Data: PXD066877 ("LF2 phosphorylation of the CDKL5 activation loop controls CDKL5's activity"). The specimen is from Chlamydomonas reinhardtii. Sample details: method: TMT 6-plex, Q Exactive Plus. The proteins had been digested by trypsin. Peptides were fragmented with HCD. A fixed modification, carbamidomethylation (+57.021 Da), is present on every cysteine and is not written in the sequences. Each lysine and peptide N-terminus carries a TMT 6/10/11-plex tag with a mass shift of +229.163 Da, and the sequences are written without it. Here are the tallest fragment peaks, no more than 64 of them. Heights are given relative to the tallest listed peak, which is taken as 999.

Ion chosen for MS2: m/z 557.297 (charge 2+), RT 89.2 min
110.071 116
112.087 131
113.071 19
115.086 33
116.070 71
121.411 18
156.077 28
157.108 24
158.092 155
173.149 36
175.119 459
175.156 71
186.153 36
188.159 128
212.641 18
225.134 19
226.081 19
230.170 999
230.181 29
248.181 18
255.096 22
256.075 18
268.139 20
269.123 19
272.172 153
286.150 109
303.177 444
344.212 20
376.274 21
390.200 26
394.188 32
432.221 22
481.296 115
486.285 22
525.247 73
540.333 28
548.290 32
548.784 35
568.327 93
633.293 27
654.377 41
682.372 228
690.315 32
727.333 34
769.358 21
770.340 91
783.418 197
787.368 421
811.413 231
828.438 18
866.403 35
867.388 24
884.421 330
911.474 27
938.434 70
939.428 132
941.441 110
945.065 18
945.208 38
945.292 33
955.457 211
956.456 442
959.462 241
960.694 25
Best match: PPGSNEQR, probability 0.99
Molecular formula: C43[13C]4H77N14[15N]O16
Monoisotopic mass: 1112.5777 Da
Intensity explained: 58%
Bonds covered: 7 of 7
Protein: Uncharacterized protein (CHLRE_04g217914v5, A0A2K3DTF4)
Species: Chlamydomonas reinhardtii
Neutral mass: 1112.579 Da
Peptide ends: one end was not made by the enzyme
Fragment annotation: 112.087 Imm-R-17 | 157.108 y1-18 | 158.092 y1-17 | 175.119 y1 | 230.170 intact tag | 286.150 y2-17 | 303.177 y2 | 394.188 y7^2 | 432.221 y3 | 481.296 b3 | 540.333 a4 | 548.290 p-18^2 | 548.784 p-17^2 | 568.327 b4 | 633.293 y5 | 654.377 a5 | 682.372 b5 | 690.315 y6 | 769.358 y7-18 | 770.340 y7-17 | 783.418 a6 | 787.368 y7 | 811.413 b6